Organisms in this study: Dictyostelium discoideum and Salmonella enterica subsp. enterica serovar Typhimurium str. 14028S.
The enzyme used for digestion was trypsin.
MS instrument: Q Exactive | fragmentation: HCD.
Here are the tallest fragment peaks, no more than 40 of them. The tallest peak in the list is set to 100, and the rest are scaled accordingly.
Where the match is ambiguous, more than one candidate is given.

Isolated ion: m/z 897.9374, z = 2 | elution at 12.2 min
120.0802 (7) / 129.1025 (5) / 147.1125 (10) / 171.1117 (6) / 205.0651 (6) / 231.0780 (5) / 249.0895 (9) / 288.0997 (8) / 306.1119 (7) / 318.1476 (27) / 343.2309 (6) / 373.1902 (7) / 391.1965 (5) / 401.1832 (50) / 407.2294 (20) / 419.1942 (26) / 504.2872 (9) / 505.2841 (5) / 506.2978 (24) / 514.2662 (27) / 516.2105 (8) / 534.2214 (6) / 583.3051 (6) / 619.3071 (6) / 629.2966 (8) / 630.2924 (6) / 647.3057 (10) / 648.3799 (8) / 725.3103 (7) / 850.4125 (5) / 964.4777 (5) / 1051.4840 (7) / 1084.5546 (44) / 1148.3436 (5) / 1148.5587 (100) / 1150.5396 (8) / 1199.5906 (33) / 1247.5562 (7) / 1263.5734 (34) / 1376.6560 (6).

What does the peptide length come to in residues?
It contains 17 residues.

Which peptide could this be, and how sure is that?
LGM(ox)TIDPSNSDAAVM(ox)IK [99%]

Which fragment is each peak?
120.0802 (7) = none / 129.1025 (5) = y1-H2O / 147.1125 (10) = y1 / 171.1117 (6) = b2 / 205.0651 (6) = internal GM(ox) / 231.0780 (5) = internal M(ox)T-H2O / 249.0895 (9) = internal M(ox)T / 288.0997 (8) = internal GM(ox)T-H2O / 306.1119 (7) = internal GM(ox)T / 318.1476 (27) = b3 / 343.2309 (6) = y3-CH4SO / 373.1902 (7) = none / 391.1965 (5) = a4 / 401.1832 (50) = b4-H2O / 407.2294 (20) = y3 / 419.1942 (26) = b4 / 504.2872 (9) = none / 505.2841 (5) = none / 506.2978 (24) = y4 / 514.2662 (27) = b5-H2O / 516.2105 (8) = none / 534.2214 (6) = none / 583.3051 (6) = b6-CH4SO / 619.3071 (6) = a6 / 629.2966 (8) = b6-H2O / 630.2924 (6) = none / 647.3057 (10) = b6 / 648.3799 (8) = y6 / 725.3103 (7) = none / 850.4125 (5) = none / 964.4777 (5) = y9 / 1051.4840 (7) = none / 1084.5546 (44) = y11-CH4SO / 1148.3436 (5) = none / 1148.5587 (100) = y11 / 1150.5396 (8) = none / 1199.5906 (33) = y12-CH4SO / 1247.5562 (7) = none / 1263.5734 (34) = y12 / 1376.6560 (6) = y13.

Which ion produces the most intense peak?
That peak, m/z 1148.5587, is y11: the last 11 residues (PSNSDAAVMIK), charge 1+.

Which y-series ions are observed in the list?
y1, y3, y4, y6, y9, y11, y12 and y13.